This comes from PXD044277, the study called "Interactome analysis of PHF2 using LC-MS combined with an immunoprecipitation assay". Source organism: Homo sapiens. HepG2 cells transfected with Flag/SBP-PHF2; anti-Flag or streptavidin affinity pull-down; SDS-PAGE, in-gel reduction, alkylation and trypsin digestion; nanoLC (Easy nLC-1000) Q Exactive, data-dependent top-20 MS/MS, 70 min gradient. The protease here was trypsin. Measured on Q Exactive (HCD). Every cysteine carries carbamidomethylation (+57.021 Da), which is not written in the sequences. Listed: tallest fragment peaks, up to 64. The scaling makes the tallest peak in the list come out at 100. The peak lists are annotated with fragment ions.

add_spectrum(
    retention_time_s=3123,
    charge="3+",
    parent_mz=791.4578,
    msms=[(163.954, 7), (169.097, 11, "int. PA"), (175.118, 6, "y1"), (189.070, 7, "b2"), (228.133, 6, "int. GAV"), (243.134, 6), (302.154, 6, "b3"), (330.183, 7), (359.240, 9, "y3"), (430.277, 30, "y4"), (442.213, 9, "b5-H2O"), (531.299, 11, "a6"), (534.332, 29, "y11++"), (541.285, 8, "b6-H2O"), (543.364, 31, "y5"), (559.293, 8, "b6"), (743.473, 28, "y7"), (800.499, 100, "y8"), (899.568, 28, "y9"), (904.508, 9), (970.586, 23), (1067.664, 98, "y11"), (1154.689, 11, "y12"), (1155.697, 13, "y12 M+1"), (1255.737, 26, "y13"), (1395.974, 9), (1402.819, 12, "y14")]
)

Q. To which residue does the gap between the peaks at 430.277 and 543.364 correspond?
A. Gap: 113.087 | Match: leucine or isoleucine (L/I) | Residue mass: 113.084

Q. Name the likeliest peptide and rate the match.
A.
1. GMLTGVIAGAVFTSPAVGSILAAIR (very likely)

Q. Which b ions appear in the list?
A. b2, b3 and b6.

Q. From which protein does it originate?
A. Triokinase/FMN cyclase (TKFC, Q3LXA3), residues 70 to 94.

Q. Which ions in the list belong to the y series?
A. y1, y3, y4, y5, y7, y8, y9, y11, y12, y13 and y14.

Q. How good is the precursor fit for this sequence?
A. The deviation from the calculated m/z of 791.4505 is +9.2 ppm.